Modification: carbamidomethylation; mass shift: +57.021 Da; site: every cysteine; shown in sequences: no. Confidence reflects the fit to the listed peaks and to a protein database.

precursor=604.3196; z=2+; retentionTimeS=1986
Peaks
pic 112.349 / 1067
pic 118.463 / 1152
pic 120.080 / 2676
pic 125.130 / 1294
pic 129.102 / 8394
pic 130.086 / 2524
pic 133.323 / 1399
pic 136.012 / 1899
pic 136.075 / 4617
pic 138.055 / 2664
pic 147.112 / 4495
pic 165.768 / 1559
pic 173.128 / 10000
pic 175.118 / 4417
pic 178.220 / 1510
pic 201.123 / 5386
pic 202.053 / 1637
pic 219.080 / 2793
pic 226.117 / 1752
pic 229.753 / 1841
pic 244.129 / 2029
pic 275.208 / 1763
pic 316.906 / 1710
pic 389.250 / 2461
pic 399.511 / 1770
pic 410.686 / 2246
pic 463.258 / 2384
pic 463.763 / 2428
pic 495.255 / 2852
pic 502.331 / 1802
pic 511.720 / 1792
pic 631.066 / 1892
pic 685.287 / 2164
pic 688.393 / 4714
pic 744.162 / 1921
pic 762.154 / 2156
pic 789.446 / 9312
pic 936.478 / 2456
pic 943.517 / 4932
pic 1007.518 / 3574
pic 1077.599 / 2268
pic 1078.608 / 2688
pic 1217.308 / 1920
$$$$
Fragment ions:
175.118  y1 +R
389.250  y3 +TL
502.331  y4 +I
688.393  y6 +GE
789.446  y7 +T
936.478  y8 +M(ox)
1007.518  y9 +A
201.123  b2 +SL
943.517  y9-CH4SO
495.255  y9-H2O²⁺
173.128  a2
Likeliest peptide: SLAM(ox)TGEITLR
Probability correct: 0.99
Other possibilities: -
Modified residues: oxidation on M4 | Molecular formula: C50H90N14O18S | Calculated monoisotopic mass: 1206.6278 Da | Intensity explained: 41% | Cleavages seen: 7 of 10 | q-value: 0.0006 | Source protein: Lon protease (lon, A5FG89)

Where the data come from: The sample was taken from Flavobacterium johnsoniae UW101. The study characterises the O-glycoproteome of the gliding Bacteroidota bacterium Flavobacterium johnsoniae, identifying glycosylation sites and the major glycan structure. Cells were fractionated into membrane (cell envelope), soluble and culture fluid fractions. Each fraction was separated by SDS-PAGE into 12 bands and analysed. Sample conditions: strain: UW101; extract: SDS-PAGE gel bands, trypsin digest. Digestion of the proteins employed trypsin. Instrument of acquisition: Orbitrap Fusion Lumos.